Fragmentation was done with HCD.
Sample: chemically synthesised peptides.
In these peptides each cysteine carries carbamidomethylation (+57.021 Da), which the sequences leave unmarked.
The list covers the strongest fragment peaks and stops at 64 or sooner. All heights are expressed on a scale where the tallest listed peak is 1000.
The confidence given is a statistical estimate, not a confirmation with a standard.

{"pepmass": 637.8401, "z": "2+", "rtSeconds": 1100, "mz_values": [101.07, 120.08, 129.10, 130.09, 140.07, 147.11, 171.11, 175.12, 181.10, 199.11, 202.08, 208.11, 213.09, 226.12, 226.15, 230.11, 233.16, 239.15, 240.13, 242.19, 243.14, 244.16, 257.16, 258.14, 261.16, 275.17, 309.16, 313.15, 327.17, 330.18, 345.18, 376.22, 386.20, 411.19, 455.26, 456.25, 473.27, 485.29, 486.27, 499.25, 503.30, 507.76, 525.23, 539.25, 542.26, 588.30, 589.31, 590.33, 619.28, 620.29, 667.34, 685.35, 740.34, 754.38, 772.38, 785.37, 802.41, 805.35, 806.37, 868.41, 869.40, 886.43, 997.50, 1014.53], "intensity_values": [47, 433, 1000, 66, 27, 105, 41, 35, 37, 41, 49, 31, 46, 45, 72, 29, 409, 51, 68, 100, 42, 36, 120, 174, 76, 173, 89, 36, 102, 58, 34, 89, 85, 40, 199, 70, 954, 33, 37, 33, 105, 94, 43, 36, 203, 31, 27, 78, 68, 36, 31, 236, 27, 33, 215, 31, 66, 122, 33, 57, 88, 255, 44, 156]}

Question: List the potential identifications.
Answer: FLKNSPDPTQK
Certainty: 99%

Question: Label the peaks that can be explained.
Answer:
* 129.10 = y1-H2O
* 473.27 = y4
* 120.08 = Imm-F
* 233.16 = a2
* 886.43 = y8
* 685.35 = y6
* 772.38 = y7
* 455.26 = y4-H2O
* 258.14 = y2-NH3
* 275.17 = y2
* 1014.53 = y9
* 257.16 = y2-H2O
* 503.30 = b4
* 147.11 = y1
* 327.17 = int(PTQ)
* 242.19 = int(LK)
* 507.76 = y9^2+
* 376.22 = y3
* 309.16 = int(PTQ-H2O)
* 869.40 = y8-NH3
* 590.33 = b5
* 261.16 = b2
* 456.25 = y4-NH3
* 802.41 = b7
* 130.09 = y1-NH3
* 330.18 = int(KNS)
* 868.41 = y8-H2O
* 202.08 = int(NS)
* 101.07 = Imm-Q
* 213.09 = int(PD)
* 997.50 = y9-NH3
* 243.14 = b2-H2O
* 171.11 = int(PT-CO)
* 199.11 = int(PT)
* 411.19 = int(PDPT)
* 486.27 = b4-NH3
* 181.10 = int(PT-H2O)
* 539.25 = int(PDPTQ)
* 485.29 = b4-H2O
* 499.25 = y9-NH3^2+
* 754.38 = y7-H2O
* 667.34 = y6-H2O
* 785.37 = b7-NH3
* 588.30 = y5
* 230.11 = int(TQ)

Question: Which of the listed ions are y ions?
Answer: y1, y2, y3, y4, y5, y6, y7, y8 and y9.

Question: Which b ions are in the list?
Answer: b2, b4, b5 and b7.